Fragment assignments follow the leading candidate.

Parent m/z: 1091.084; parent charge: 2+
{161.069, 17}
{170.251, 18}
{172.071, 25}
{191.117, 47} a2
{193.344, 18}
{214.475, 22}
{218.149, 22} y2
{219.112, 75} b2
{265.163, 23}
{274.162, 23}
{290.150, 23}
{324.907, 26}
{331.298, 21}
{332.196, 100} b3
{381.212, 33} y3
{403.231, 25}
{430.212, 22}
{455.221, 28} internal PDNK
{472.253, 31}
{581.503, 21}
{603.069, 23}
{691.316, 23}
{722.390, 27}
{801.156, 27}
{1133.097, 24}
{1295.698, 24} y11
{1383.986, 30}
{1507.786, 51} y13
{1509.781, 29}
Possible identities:
1. AFLLASAPDNKFALNLNYAK (prob. 0.90)
Elemental formula: C102H157N25O28; Calculated mass: 2180.1630 Da; Protein: TonB-dependent receptor (Fjoh_2466, A5FH32); Location: 774-793; Organism: Flavobacterium johnsoniae; Precursor neutral mass: 2180.153 Da

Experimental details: Organism of origin: Flavobacterium johnsoniae UW101. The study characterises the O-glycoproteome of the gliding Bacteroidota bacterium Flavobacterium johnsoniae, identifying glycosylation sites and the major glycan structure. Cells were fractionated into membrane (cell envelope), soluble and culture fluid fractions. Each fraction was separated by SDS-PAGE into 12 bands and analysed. Conditions of this sample: strain: UW101; extract: SDS-PAGE gel bands, trypsin digest. Proteolytic enzyme: trypsin. What were the spectra measured on? Orbitrap Fusion Lumos.